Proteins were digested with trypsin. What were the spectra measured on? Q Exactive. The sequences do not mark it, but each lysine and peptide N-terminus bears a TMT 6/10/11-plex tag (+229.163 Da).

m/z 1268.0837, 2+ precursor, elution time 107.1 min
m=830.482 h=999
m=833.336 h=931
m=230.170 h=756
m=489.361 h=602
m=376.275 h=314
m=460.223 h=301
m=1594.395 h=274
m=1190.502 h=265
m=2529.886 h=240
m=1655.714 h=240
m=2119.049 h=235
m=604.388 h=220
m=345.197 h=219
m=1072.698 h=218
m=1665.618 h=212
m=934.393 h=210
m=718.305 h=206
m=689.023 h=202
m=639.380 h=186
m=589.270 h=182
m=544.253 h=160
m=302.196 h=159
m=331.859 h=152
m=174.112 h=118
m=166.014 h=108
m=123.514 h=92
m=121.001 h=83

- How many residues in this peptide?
  It has 18 residues.

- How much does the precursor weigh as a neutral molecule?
  Mass (neutral) 2534.153 Da, computed as (m/z − 1.00728) × 2.

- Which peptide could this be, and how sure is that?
  DDEEDEIDEGDVDPEDLK [99%]

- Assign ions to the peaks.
  230.170 -> intact tag; 345.197 -> b1; 376.275 -> y1; 460.223 -> b2; 489.361 -> y2; 589.270 -> b3; 604.388 -> y3; 718.305 -> b4; 830.482 -> y5; 833.336 -> b5; 1190.502 -> b8

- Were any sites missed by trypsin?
  Count: 0.